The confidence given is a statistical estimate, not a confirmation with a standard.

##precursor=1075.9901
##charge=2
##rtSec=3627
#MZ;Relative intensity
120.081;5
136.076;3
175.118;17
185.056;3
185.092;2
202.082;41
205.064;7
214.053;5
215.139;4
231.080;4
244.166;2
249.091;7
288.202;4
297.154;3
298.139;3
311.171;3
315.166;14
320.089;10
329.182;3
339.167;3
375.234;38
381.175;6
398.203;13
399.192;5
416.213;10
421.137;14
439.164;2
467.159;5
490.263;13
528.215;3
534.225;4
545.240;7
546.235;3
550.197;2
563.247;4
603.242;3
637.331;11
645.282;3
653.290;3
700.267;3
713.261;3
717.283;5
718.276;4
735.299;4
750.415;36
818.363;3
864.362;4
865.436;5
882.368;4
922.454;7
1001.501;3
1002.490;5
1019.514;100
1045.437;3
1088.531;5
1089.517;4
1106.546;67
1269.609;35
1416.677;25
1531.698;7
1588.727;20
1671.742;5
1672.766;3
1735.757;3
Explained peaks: 120.081 (imm F); 136.076 (imm Y); 175.118 (y1); 185.056 (b2-17); 185.092 (internal SP); 202.082 (b2); 205.064 (internal M[Oxidation]G); 215.139 (internal LT); 231.080 (internal TM[Oxidation]-18); 249.091 (internal TM[Oxidation]); 288.202 (y2); 297.154 (b3-18); 298.139 (b3-17); 311.171 (internal NLT-18); 315.166 (b3); 320.089 (internal M[Oxidation]GD); 329.182 (internal NLT); 375.234 (y3); 398.203 (b4-18); 416.213 (b4); 421.137 (internal TM[Oxidation]GD); 467.159 (internal M[Oxidation]GDF); 490.263 (y4); 545.240 (b5-18); 563.247 (b5); 603.242 (b6-17); 637.331 (y5); 645.282 (internal PGDLFD); 717.283 (b7-18); 718.276 (b7-17); 735.299 (b7); 750.415 (y6); 818.363 (b8-64); 864.362 (b8-18); 865.436 (y7); 882.368 (b8); 922.454 (y8); 1001.501 (y9-18); 1002.490 (y9-17); 1019.514 (y9); 1045.437 (b9); 1088.531 (y10-18); 1089.517 (y10-17); 1106.546 (y10); 1269.609 (y11); 1416.677 (y12); 1531.698 (y13); 1588.727 (y14); 1735.757 (y15)
Candidate sequences:
1. SNLTM[Oxidation]GDFYSPGDLFDSIR (prob. 0.99)
Elemental formula: C94H139N23O33S; Theoretical neutral mass: 2149.9626 Da; Precursor error: +1.4 ppm; Explained intensity: 92%; Backbone bonds with an ion: 17 of 18; Precursor neutral mass: 2149.966 Da; Stretches of unproven order: S1-N2

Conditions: The protease here was trypsin. Instrument: Q Exactive; fragmentation: HCD.